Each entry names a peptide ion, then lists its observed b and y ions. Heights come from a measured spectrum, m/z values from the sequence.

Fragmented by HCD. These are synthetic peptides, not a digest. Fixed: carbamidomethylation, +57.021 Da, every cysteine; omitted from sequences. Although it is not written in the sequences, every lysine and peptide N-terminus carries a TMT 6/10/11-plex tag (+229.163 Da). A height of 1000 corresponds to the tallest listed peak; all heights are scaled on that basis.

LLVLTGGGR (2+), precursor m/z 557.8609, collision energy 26
pk 175.119 230 "y1"
pk 343.254 850 "b1"
pk 346.183 120 "y4"
pk 447.231 200 "y5"
pk 456.338 500 "b2"
pk 555.407 560 "b3"
pk 560.315 430 "y6"
pk 659.383 560 "y7"
pk 668.491 430 "b4"
pk 769.539 330 "b5"
pk 772.468 1000 "y8"
pk 940.603 260 "b8"

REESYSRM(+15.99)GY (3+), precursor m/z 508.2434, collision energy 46
pk 182.081 1000 "y1"
pk 193.639 466 "b1^2"
pk 239.103 414 "y2"
pk 258.161 345 "b2^2"
pk 322.682 517 "b3^2"
pk 366.198 448 "b4^2"
pk 447.730 483 "b5^2"
pk 491.246 604 "b6^2"
pk 644.357 86 "b3"
pk 731.389 224 "b4"
pk 894.452 121 "b5"
pk 981.484 310 "b6"

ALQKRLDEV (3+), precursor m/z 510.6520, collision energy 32
pk 118.086 333 "y1"
pk 301.207 333 "b1"
pk 414.291 500 "b2"
pk 450.308 1000 "b4^2"
pk 615.374 333 "y8^2"

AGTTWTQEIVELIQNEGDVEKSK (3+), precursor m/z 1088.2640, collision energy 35
pk 301.207 180 "b1"
pk 358.229 70 "b2"
pk 376.276 270 "y1"
pk 410.786 220 "y3^2"
pk 459.276 160 "b3"
pk 463.308 220 "y2"
pk 475.308 70 "y4^2"
pk 524.842 560 "y5^2"
pk 560.324 280 "b4"
pk 610.866 270 "y7^2"
pk 675.387 120 "y8^2"
pk 732.409 270 "y9^2"
pk 746.403 510 "b5"
pk 796.438 260 "y10^2"
pk 820.566 190 "y3"
pk 847.451 410 "b6"
pk 852.980 180 "y11^2"
pk 909.522 230 "y12^2"
pk 949.608 200 "y4"
pk 974.044 150 "y13^2"
pk 975.510 300 "b7"
pk 1023.578 80 "y14^2"
pk 1048.677 270 "y5"
pk 1080.120 110 "y15^2"
pk 1104.552 1000 "b8"
pk 1163.704 120 "y6"
pk 1208.670 60 "y17^2"
pk 1217.636 580 "b9"
pk 1220.725 440 "y7"
pk 1259.194 80 "y18^2"
pk 1316.705 290 "b10"
pk 1349.768 230 "y8"
pk 1400.742 70 "b21^2"
pk 1445.747 500 "b11"
pk 1463.811 420 "y9"
pk 1558.831 280 "b12"
pk 1591.869 350 "y10"
pk 1671.916 120 "b13"
pk 1704.953 200 "y11"
pk 1799.974 60 "b14"
pk 1818.037 120 "y12"
pk 1947.080 70 "y13"

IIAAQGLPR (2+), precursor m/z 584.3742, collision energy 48
pk 175.119 528 "y1"
pk 272.172 611 "y2"
pk 343.254 1000 "b1"
pk 385.256 56 "y3"
pk 413.251 125 "y8^2"
pk 442.277 125 "y4"
pk 456.338 556 "b2"
pk 527.375 750 "b3"
pk 570.336 42 "y5"
pk 598.413 417 "b4"
pk 641.373 83 "y6"
pk 712.410 111 "y7"
pk 726.471 181 "b5"
pk 783.493 194 "b6"
pk 825.494 153 "y8"

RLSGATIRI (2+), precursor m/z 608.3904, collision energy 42
pk 132.102 90 "y1"
pk 288.203 270 "y2"
pk 357.727 110 "b5^2"
pk 386.271 590 "b1"
pk 401.287 90 "y3"
pk 408.250 680 "b6^2"
pk 464.793 480 "b7^2"
pk 499.355 50 "b2"
pk 542.843 1000 "b8^2"
pk 586.387 190 "b3"
pk 630.393 120 "y6"
pk 643.409 90 "b4"
pk 714.446 140 "b5"
pk 717.425 980 "y7"
pk 815.494 550 "b6"
pk 830.509 510 "y8"

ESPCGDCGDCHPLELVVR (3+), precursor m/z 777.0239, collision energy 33
pk 175.119 170 "y1"
pk 274.187 40 "y2"
pk 359.213 100 "b1"
pk 373.256 50 "y3"
pk 413.263 70 "y7^2"
pk 446.245 150 "b2"
pk 481.793 80 "y8^2"
pk 486.340 110 "y4"
pk 561.808 110 "y9^2"
pk 615.382 80 "y5"
pk 619.322 10 "y10^2"
pk 647.832 30 "y11^2"
pk 703.328 80 "b4"
pk 727.848 120 "y12^2"
pk 728.466 80 "y6"
pk 752.776 140 "b11^2"
pk 760.350 50 "b5"
pk 801.303 10 "b12^2"
pk 825.519 1000 "y7"
pk 857.845 20 "b13^2"
pk 875.377 220 "b6"
pk 922.366 80 "b14^2"
pk 942.414 40 "y16^2"
pk 962.578 80 "y8"
pk 978.908 50 "b15^2"
pk 985.930 20 "y17^2"
pk 1028.442 20 "b16^2"
pk 1035.407 30 "b7"
pk 1077.976 10 "b17^2"
pk 1092.429 10 "b8"
pk 1122.609 30 "y9"
pk 1207.456 150 "b9"
pk 1294.657 20 "y11"
pk 1367.486 80 "b10"

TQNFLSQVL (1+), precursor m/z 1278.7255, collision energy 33
pk 331.218 180 "b1"
pk 459.276 300 "b2"
pk 573.319 550 "b3"
pk 720.388 1000 "b4"
pk 833.472 850 "b5"
pk 920.504 540 "b6"
pk 1048.562 810 "b7"
pk 1147.631 450 "b8"

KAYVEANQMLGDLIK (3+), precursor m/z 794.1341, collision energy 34
pk 294.218 20 "b1^2"
pk 329.736 20 "b2^2"
pk 376.276 380 "y1"
pk 411.268 110 "b3^2"
pk 460.802 110 "b4^2"
pk 489.360 230 "y2"
pk 525.323 310 "b5^2"
pk 560.842 210 "b6^2"
pk 602.444 240 "y3"
pk 617.863 360 "b7^2"
pk 658.465 20 "b2"
pk 681.893 1000 "b8^2"
pk 717.471 110 "y4"
pk 747.413 390 "b9^2"
pk 774.492 550 "y5"
pk 803.955 130 "b10^2"
pk 821.529 40 "b3"
pk 832.466 40 "b11^2"
pk 887.576 270 "y6"
pk 889.979 150 "b12^2"
pk 920.597 50 "b4"
pk 946.521 20 "b13^2"
pk 1003.063 10 "b14^2"
pk 1018.617 100 "y7"
pk 1049.640 40 "b5"
pk 1120.677 30 "b6"
pk 1146.675 20 "y8"
pk 1234.720 40 "b7"
pk 1260.718 20 "y9"
pk 1331.755 10 "y10"
pk 1362.778 20 "b8"